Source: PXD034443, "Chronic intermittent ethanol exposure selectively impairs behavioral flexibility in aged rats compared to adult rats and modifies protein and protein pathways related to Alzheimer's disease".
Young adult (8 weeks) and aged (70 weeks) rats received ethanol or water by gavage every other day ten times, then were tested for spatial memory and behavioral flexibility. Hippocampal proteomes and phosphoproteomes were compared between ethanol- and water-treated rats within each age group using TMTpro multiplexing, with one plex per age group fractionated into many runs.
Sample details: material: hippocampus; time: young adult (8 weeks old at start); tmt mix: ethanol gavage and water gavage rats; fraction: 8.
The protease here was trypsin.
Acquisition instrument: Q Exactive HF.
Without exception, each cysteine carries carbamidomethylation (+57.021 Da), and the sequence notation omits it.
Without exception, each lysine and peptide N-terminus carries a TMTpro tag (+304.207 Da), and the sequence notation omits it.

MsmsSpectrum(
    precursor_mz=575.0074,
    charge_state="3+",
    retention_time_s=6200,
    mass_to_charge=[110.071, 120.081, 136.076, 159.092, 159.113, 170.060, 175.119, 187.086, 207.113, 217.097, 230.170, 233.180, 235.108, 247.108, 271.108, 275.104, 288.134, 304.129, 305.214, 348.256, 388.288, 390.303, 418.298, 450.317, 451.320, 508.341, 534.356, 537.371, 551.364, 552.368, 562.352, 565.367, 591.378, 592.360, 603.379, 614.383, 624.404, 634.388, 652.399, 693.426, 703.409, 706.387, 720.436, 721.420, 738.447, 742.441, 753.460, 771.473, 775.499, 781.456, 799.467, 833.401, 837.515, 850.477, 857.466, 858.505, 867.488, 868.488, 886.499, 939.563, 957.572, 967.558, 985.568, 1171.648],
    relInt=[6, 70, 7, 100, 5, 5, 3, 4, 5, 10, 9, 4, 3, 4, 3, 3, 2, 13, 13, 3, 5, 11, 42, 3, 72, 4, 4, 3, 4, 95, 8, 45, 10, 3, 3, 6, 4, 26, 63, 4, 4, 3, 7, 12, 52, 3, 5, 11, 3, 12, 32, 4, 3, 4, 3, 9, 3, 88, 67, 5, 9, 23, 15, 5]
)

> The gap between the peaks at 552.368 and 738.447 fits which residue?
Difference 186.079, in line with tryptophan (W) (residue mass 186.079).

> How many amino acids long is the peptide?
Number of residues: 9.

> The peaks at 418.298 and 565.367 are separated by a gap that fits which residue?
The observed gap, 147.069, agrees with the residue mass of phenylalanine (F), 147.068.

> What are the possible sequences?
IFSFSVWTK
Est. probability: 0.99
Not ruled out: n/a

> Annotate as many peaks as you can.
120.081 immonium F; 159.092 immonium W; 207.113 int. FS-CO; 217.097 int. FS-H2O; 235.108 int. FS; 288.134 int. WT; 305.214 whole tag; 390.303 a1; 418.298 b1; 451.320 y1; 534.356 y2-H2O; 537.371 a2; 552.368 y2; 565.367 b2; 624.404 a3; 634.388 b3-H2O; 652.399 b3; 720.436 y3-H2O; 721.420 y3-NH3; 738.447 y3; 771.473 a4; 781.456 b4-H2O; 799.467 b4; 837.515 y4; 858.505 a5; 868.488 b5-H2O; 886.499 b5; 957.572 a6; 967.558 b6-H2O; 985.568 b6; 1171.648 b7

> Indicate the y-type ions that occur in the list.
y1, y2, y3 and y4.